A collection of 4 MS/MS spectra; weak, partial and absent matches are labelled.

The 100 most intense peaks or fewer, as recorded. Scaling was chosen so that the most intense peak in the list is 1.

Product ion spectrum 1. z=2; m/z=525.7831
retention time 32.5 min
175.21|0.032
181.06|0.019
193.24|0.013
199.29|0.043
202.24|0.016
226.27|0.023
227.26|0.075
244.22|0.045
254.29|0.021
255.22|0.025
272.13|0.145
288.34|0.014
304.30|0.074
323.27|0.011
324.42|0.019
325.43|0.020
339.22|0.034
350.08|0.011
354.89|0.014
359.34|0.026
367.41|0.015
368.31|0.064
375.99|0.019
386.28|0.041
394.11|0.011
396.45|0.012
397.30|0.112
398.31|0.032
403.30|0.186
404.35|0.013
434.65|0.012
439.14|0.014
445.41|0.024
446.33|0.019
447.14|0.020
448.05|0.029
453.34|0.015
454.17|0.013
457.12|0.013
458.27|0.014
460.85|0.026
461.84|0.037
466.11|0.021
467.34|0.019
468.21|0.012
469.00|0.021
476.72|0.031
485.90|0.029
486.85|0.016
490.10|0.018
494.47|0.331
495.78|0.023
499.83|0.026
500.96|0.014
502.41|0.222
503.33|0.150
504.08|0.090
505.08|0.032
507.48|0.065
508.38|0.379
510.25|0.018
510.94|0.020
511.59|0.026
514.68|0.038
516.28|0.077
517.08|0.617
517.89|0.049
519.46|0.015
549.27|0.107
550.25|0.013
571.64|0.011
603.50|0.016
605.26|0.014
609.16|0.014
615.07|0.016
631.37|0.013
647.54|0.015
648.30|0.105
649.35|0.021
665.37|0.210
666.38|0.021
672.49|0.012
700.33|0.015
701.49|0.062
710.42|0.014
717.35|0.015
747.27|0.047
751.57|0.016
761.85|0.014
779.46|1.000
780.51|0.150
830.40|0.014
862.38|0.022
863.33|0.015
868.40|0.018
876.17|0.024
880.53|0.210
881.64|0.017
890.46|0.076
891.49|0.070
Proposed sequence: [+57.0215]-ITNYVVER
Match probability: 70%
Peak assignments: {"175.21": "y1", "244.22": "a2", "254.29": "b2-18", "272.13": "b2", "304.30": "y2", "368.31": "b3-18", "403.30": "y3", "404.35": "y3+i", "502.41": "y4", "517.08": "precursor-18^2", "549.27": "b4", "550.25": "b4+i", "648.30": "b5", "649.35": "b5+i", "665.37": "y5", "666.38": "y5+i", "779.46": "y6", "780.51": "y6+i", "862.38": "y7-18", "863.33": "y7-18+i", "880.53": "y7", "881.64": "y7+i"}

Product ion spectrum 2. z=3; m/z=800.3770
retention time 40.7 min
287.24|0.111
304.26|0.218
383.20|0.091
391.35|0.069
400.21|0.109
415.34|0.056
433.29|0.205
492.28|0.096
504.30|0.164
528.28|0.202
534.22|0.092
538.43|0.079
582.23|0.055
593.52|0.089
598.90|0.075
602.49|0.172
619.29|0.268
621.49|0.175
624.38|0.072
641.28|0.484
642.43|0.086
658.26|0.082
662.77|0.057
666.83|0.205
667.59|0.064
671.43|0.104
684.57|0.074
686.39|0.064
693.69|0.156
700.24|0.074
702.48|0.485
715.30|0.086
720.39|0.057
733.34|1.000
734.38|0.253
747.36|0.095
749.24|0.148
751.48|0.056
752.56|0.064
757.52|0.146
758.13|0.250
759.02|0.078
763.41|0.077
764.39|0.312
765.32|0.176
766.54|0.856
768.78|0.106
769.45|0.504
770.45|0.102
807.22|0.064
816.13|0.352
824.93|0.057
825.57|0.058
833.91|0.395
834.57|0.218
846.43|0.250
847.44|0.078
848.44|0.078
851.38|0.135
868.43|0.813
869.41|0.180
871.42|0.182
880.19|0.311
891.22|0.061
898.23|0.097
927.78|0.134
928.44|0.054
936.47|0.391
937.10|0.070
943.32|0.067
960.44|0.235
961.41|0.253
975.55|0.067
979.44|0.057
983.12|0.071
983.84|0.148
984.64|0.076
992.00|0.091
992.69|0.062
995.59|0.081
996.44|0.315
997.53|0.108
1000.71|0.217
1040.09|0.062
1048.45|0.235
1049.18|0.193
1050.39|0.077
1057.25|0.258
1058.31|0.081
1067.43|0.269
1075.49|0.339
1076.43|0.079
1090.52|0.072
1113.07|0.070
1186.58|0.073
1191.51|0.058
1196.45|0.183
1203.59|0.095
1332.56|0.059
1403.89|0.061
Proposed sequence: [+57.0215]-NDLQLQVQAEQDNLNDAEER
Match probability: 35%
Also possible: ND[+57.0215]LQLQVQAEQDNLNDAEER (prob. 15%)
Peak assignments for the leading candidate: {"287.24": "b2 or y2-17", "304.26": "y2", "383.20": "b3-17", "400.21": "b3", "433.29": "y3", "504.30": "y4", "528.28": "b4", "538.43": "y9^2", "598.90": "b10^2", "602.49": "y10^2", "619.29": "y5", "624.38": "b5-17", "641.28": "b5", "642.43": "b5+i", "662.77": "b11^2", "666.83": "y11^2", "702.48": "y12^2", "715.30": "y6-18", "720.39": "b12^2", "733.34": "y6", "734.38": "y6+i", "751.48": "b6-18", "757.52": "y13-18^2", "766.54": "y13^2", "769.45": "b6", "770.45": "b6+i", "816.13": "y14^2", "824.93": "b14-18^2", "833.91": "b14^2", "846.43": "y7", "847.44": "y7+i", "868.43": "b7", "869.41": "b7+i", "880.19": "y15^2", "936.47": "y16^2", "960.44": "y8", "979.44": "b8-17", "983.84": "b17^2", "996.44": "b8", "997.53": "b8+i", "1000.71": "y17^2", "1057.25": "y18^2", "1067.43": "b9", "1075.49": "y9", "1076.43": "y9+i", "1113.07": "b19^2", "1203.59": "y10", "1332.56": "y11"}

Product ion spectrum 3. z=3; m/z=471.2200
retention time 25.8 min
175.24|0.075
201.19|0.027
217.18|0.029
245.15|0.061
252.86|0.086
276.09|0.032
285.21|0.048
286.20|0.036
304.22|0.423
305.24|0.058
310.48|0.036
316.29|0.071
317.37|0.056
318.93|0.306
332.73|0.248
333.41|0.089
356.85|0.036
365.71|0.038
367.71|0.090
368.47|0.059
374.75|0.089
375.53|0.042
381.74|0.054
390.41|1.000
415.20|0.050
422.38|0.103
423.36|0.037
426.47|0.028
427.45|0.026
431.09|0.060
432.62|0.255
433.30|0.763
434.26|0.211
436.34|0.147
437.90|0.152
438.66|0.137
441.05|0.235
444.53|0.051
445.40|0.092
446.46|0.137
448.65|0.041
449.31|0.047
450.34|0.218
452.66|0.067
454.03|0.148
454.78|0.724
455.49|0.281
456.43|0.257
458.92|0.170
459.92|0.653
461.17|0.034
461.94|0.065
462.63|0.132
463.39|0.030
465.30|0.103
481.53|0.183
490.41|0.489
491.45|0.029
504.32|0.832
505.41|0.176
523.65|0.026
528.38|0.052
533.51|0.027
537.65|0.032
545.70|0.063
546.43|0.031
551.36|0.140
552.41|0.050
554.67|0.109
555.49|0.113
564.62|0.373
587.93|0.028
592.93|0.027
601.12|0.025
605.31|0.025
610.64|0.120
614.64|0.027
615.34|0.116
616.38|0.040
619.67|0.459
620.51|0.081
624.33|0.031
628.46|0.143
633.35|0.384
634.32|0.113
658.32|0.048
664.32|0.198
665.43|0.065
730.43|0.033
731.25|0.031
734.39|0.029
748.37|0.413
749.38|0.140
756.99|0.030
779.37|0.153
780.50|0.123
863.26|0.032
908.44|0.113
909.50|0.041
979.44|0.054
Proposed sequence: [+57.0215]-VQHELDEAEER
Match probability: 85%
Peak assignments: {"175.24": "y1", "252.86": "y4^2", "285.21": "b2", "304.22": "y2", "332.73": "b5^2", "374.75": "y6^2", "390.41": "b6^2", "415.20": "y3-18", "422.38": "b3 or y7-18^2", "433.30": "y3", "434.26": "y3+i", "454.78": "b7^2", "465.30": "precursor-18^3", "490.41": "b8^2", "504.32": "y4", "505.41": "y4+i", "551.36": "b4", "552.41": "b4+i", "554.67": "b9^2", "564.62": "y9^2", "615.34": "y5-18", "616.38": "y5-18+i", "619.67": "b10^2", "628.46": "y10^2", "633.35": "y5", "634.32": "y5+i", "664.32": "b5", "665.43": "b5+i", "748.37": "y6", "749.38": "y6+i", "779.37": "b6", "908.44": "b7", "909.50": "b7+i", "979.44": "b8"}

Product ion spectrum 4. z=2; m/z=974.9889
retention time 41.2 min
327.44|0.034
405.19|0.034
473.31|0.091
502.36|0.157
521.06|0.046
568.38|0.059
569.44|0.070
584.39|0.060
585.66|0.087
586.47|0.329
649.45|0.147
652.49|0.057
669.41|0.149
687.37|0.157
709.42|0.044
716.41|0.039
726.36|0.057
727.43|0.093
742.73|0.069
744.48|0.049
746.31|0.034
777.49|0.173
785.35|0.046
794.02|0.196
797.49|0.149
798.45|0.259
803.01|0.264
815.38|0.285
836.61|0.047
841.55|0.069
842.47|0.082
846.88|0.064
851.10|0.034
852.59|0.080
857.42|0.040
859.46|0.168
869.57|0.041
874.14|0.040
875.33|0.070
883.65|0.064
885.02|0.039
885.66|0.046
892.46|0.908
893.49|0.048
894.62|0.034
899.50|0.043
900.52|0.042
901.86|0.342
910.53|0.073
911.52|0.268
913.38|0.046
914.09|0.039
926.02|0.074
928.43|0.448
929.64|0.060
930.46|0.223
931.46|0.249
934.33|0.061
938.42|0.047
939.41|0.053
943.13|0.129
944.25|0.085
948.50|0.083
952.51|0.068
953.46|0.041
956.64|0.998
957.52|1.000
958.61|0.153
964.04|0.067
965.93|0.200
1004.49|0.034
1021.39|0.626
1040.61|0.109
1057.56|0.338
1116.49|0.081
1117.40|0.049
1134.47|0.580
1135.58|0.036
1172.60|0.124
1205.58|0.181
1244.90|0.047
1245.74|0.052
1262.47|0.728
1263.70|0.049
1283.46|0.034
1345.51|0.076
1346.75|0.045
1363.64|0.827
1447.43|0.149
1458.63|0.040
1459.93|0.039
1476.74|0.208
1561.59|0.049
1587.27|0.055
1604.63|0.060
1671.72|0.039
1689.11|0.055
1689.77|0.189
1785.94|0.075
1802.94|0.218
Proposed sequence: [+57.0215]-SSIQITGALEDQM[+15.9949]NQLK
Match probability: 55%
Peak assignments: {"473.31": "b4", "502.36": "y4", "568.38": "b5-18", "569.44": "b5-17", "586.47": "b5", "649.45": "y5", "669.41": "b6-18", "687.37": "b6", "716.41": "a7", "726.36": "b7-18", "727.43": "b7-17", "744.48": "b7", "777.49": "y6", "794.02": "y14-18^2", "797.49": "b8-18", "798.45": "b8-17", "803.01": "y14^2", "815.38": "b8", "859.46": "y15^2", "875.33": "y7-17", "892.46": "y7", "893.49": "y7+i", "910.53": "b9-18", "911.52": "b9-17", "928.43": "b9", "965.93": "precursor-18^2", "1004.49": "y8-17", "1021.39": "y8", "1040.61": "b10-17", "1057.56": "b10", "1116.49": "y9-18", "1117.40": "y9-18+i", "1134.47": "y9", "1135.58": "y9+i", "1172.60": "b11", "1205.58": "y10", "1262.47": "y11", "1283.46": "b12-17", "1345.51": "y12-18", "1363.64": "y12", "1447.43": "b13", "1458.63": "y13-18", "1476.74": "y13", "1561.59": "b14", "1671.72": "b15-18", "1689.77": "b15", "1785.94": "b16-17", "1802.94": "b16"}

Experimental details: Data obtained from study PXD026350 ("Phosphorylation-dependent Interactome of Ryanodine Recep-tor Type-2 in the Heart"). Species: Mus musculus. The study maps proteins that bind the cardiac ryanodine receptor RyR2 in mouse ventricles and asks how phosphorylation at serine 2814 changes these interactions. Wild-type ventricular lysates were pulled down with anti-RyR2 antibody, IgG isotype control or beads only. Parallel anti-RyR2 pull-downs were done from wild-type, S2814A (non-phosphorylatable) and S2814D (phosphomimetic) knock-in mice. Recorded for this sample: material: heart ventricle lysate; treatment: anti-RyR2 antibody. The protease here was trypsin. Instrument: LTQ Orbitrap Discovery, CID. Fragment m/z values are accurate only to about 0.5.